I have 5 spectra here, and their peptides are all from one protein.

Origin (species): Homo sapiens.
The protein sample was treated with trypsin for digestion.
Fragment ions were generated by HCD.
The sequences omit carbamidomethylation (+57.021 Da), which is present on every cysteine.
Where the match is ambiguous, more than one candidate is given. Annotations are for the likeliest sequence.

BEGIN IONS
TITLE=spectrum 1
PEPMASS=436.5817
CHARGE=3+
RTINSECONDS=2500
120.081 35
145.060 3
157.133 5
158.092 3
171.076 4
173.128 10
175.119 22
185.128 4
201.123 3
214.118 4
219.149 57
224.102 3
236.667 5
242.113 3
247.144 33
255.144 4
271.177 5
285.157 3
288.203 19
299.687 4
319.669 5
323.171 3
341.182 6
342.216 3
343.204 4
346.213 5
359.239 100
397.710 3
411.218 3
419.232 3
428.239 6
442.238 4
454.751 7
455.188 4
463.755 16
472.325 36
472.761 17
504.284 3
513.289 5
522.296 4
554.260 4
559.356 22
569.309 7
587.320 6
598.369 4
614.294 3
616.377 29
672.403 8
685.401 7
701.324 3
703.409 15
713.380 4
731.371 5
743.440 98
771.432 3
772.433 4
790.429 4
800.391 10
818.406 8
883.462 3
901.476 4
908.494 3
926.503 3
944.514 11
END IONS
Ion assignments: [(120.081, "Imm-F"), (145.060, "int(SG)"), (157.133, "int(IA-28)"), (158.092, "y1-17"), (173.128, "int(SI-28)"), (175.119, "y1"), (185.128, "int(IA)"), (201.123, "int(SI)"), (219.149, "a2"), (236.667, "y4^2"), (247.144, "b2"), (271.177, "y2-17"), (288.203, "y2"), (299.687, "y6-18^2"), (342.216, "y3-17"), (343.204, "y7-18^2"), (346.213, "b3"), (359.239, "y3"), (472.325, "y4"), (472.761, "y10-18^2"), (522.296, "y11-18^2"), (559.356, "y5"), (587.320, "b6-18"), (598.369, "y6-18"), (616.377, "y6"), (685.401, "y7-18"), (703.409, "y7"), (731.371, "b8-18"), (772.433, "y8-18"), (818.406, "b9-18"), (944.514, "y10-18")]
Sequences that fit:
#1 VFVATSSGSIAIR, 0.99

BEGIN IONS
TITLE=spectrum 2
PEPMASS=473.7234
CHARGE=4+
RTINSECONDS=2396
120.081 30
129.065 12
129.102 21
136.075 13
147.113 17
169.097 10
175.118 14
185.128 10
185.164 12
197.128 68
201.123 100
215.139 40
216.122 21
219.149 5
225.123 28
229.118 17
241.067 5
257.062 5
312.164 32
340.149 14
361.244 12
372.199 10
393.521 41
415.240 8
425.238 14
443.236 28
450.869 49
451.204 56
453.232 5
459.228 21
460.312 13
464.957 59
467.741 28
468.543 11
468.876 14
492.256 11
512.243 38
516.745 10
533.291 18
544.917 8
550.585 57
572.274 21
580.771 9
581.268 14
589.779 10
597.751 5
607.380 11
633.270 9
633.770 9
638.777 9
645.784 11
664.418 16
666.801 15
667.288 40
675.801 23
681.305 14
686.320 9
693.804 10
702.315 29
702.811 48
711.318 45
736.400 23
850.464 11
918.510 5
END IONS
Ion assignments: [(129.065, "int(AG)"), (175.118, "y1"), (185.128, "int(IA)"), (201.123, "int(LD-28)"), (215.139, "a2"), (225.123, "b2-18"), (229.118, "int(LD)"), (312.164, "y6^3"), (340.149, "b3-18"), (393.521, "y8^3"), (450.869, "y10^3"), (451.204, "y10^3+i"), (453.232, "b4-18"), (459.228, "y6-17^2"), (467.741, "y6^2"), (512.243, "y12^3"), (516.745, "y7-17^2"), (550.585, "y13^3"), (580.771, "y8-18^2"), (581.268, "y8-17^2"), (589.779, "y8^2"), (638.777, "y9-17^2"), (666.801, "y10-18^2"), (667.288, "y10-17^2"), (675.801, "y10^2"), (702.315, "y11-18^2"), (702.811, "y11-17^2"), (711.318, "y11^2")]
Sequences that fit:
#1 ELDIAGDEDNRRWM[+15.9949]R, 0.99

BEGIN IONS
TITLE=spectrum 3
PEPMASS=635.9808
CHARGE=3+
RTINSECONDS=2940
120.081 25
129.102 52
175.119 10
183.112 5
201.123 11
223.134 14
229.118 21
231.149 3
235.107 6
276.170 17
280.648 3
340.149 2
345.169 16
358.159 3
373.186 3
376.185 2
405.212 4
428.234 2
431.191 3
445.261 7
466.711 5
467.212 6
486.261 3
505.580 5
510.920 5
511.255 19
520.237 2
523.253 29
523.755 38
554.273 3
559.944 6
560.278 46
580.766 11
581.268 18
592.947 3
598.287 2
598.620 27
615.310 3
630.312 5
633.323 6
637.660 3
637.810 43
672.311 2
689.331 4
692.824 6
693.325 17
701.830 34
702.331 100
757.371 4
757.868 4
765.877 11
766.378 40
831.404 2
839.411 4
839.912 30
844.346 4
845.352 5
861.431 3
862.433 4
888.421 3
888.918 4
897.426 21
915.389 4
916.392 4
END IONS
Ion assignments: [(120.081, "Imm-F"), (175.119, "y1"), (201.123, "a2"), (223.134, "y3^2"), (229.118, "b2"), (280.648, "y4^2"), (340.149, "int(ELD-18)"), (345.169, "y5^2"), (358.159, "int(ELD)"), (376.185, "b3"), (405.212, "int(FKE)"), (428.234, "y3-17"), (431.191, "y7^2"), (445.261, "y3"), (466.711, "y8^2"), (467.212, "y8^2+i"), (510.920, "y13^3"), (520.237, "int(DFKE)"), (523.253, "y9^2"), (559.944, "y14^3"), (580.766, "y10^2"), (598.287, "y15^3"), (615.310, "b5-18"), (633.323, "b5"), (689.331, "y5"), (692.824, "y12-18^2"), (701.830, "y12^2"), (757.371, "y13-17^2"), (757.868, "y13-17^2+i"), (765.877, "y13^2"), (839.411, "y14^2"), (844.346, "y7-17"), (845.352, "y7-17+i"), (861.431, "b7"), (915.389, "y8-17"), (916.392, "y8-17+i")]
Sequences that fit:
#1 IDFKELDIAGDEDNRR, 0.99

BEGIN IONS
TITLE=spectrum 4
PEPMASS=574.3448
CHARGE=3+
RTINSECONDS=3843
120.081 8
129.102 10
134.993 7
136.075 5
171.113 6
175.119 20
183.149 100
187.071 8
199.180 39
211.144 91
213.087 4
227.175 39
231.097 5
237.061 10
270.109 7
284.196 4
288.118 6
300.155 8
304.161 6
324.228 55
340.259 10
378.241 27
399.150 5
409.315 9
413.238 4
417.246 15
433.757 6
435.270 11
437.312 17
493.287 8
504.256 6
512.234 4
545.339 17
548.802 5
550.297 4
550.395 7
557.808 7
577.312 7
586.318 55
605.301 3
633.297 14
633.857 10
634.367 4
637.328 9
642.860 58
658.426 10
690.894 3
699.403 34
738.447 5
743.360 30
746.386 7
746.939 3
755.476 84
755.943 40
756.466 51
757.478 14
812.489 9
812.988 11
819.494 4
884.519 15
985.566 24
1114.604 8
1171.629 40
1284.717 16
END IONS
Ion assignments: [(171.113, "int(LG)"), (175.119, "y1"), (183.149, "a2"), (187.071, "int(GE)"), (199.180, "int(LL-28)"), (211.144, "b2"), (213.087, "int(ET-18)"), (227.175, "int(LL)"), (231.097, "int(ET)"), (270.109, "int(GET-18)"), (284.196, "int(LLG)"), (288.118, "int(GET)"), (300.155, "int(LGE)"), (304.161, "y2"), (324.228, "b3"), (340.259, "int(LLL)"), (378.241, "y6^2"), (409.315, "a4"), (413.238, "int(LLGE)"), (417.246, "y3"), (433.757, "y7-18^2"), (437.312, "b4"), (493.287, "y8^2"), (545.339, "y4"), (548.802, "y9-18^2"), (550.395, "b5"), (557.808, "y9^2"), (577.312, "y10-18^2"), (586.318, "y10^2"), (633.857, "y11-18^2"), (642.860, "y11^2"), (658.426, "y5"), (690.894, "y12-17^2"), (699.403, "y12^2"), (738.447, "y6-17"), (746.939, "y13-18^2"), (755.476, "y6"), (755.943, "y13^2"), (812.489, "y14^2"), (812.988, "y14^2+i"), (819.494, "b8-18"), (884.519, "y7"), (985.566, "y8"), (1114.604, "y9"), (1171.629, "y10"), (1284.717, "y11")]
Sequences that fit:
#1 PLLLLGETEPLKLER, 0.99

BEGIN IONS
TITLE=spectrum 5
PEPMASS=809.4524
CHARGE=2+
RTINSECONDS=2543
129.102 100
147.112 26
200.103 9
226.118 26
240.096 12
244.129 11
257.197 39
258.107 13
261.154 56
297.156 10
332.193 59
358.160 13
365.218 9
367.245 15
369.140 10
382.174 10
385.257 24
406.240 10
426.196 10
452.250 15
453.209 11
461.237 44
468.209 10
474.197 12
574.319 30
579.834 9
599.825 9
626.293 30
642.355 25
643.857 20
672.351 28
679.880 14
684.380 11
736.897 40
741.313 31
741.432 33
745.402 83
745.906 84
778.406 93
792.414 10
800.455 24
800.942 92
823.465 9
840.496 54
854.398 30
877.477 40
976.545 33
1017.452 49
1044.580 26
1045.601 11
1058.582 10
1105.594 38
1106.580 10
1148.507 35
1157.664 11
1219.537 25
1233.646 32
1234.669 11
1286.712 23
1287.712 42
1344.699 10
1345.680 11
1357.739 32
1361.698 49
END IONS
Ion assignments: [(129.102, "y1-18"), (147.112, "y1"), (240.096, "int(QE-18)"), (244.129, "y2-17"), (257.197, "b2"), (258.107, "int(QE)"), (261.154, "y2"), (332.193, "y3"), (367.245, "b3-18"), (385.257, "b3"), (461.237, "y4"), (574.319, "y5"), (642.355, "b5"), (643.857, "b11^2"), (672.351, "y12-18^2"), (736.897, "y13-17^2"), (741.432, "b6"), (745.402, "y13^2"), (745.906, "y13^2+i"), (778.406, "y7"), (800.942, "parent-17^2"), (823.465, "b7-17"), (840.496, "b7"), (877.477, "y8"), (976.545, "y9"), (1044.580, "b9"), (1105.594, "y10"), (1157.664, "b10"), (1233.646, "y11"), (1286.712, "b11"), (1357.739, "b12"), (1361.698, "y12")]
Sequences that fit:
#1 KKQQEVVGFLEANK, 0.99

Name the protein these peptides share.
SH3 domain-binding glutamic acid-rich protein (SH3BGR, P55822).

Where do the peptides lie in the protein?
PLLLLGETEPLKLER (2-16), VFVATSSGSIAIR (68-80), KKQQEVVGFLEANK (81-94), IDFKELDIAGDEDNRR (95-110), ELDIAGDEDNRRWMR (99-113).

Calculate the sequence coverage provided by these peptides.
The peptides include 61 of the 239 residues of the protein (26%).